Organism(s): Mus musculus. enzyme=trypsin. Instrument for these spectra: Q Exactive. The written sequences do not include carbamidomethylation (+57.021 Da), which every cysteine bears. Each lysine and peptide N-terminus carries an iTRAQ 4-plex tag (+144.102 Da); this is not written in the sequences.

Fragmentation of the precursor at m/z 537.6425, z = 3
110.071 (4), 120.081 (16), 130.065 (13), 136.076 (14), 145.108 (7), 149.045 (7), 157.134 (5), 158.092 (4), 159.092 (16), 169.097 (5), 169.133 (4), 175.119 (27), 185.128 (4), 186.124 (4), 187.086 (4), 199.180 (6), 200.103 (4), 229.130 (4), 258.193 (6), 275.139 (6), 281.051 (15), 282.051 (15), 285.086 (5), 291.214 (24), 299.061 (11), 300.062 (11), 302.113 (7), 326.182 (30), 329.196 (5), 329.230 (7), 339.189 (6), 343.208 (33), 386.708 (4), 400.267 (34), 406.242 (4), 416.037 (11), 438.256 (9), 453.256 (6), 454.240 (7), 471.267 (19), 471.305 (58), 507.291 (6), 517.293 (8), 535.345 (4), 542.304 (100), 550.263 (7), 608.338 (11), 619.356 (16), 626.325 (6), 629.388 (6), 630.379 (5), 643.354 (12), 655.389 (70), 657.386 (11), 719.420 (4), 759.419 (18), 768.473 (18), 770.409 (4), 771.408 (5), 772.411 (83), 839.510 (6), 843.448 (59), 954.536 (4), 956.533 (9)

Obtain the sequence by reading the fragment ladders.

The neutral mass calculated from the precursor m/z 537.6425 and charge 3+ is 1609.906 Da.

y ladder, starting at 19.018 for water plus a proton, read from the C-terminus:
y1 175.119: +156.101 = R
y3 343.208: +168.089 = a gap, perhaps A + P
y4 471.267: +128.059 = Q
y5 542.304: +71.037 = A
y6 655.389: +113.085 = L/I
y7 768.473: +113.084 = L/I
y8 839.510: +71.037 = A
y9 954.536: +115.026 = D
Between the last y ion and the whole peptide (MH+): 656.38 = an unread stretch

We read the b series from the N-terminus, starting from a proton (1.007):
b1 258.193: +257.186 = L/I with the terminal +144.10
b2 329.230: +71.037 = A
b3 400.267: +71.037 = A
b4 471.305: +71.038 = A
b5 657.386: +186.081 = W
b6 772.411: +115.025 = D
b7 843.448: +71.037 = A
b8 956.533: +113.085 = L/I

These singly charged ions give only part of the sequence: LAAAWDALLAQ{168.089}R. Read L as L or I.

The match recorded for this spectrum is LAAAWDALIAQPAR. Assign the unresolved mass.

PA accounts for the 168.089 gap (calc. 168.090).
Its calculated mass is 1609.906 Da, and the precursor gives 1609.906.

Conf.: near certain, 99%
Fragment ions: 145.108 = cleaved tag | 157.134 = internal-AL-CO | 158.092 = y1-NH3 | 159.092 = imm W | 169.097 = internal-PA | 175.119 = y1 | 185.128 = internal-AL | 200.103 = internal-AQ | 229.130 = y2-NH3 | 258.193 = b1 | 302.113 = internal-WD | 326.182 = y3-NH3 | 329.230 = b2 | 343.208 = y3 | 400.267 = b3 | 453.256 = y4-H2O | 454.240 = y4-NH3 | 471.267 = y4 | 471.305 = b4 | 542.304 = y5 | 629.388 = a5 | 655.389 = y6 | 657.386 = b5 | 768.473 = y7 | 772.411 = b6 | 839.510 = y8 | 843.448 = b7 | 954.536 = y9 | 956.533 = b8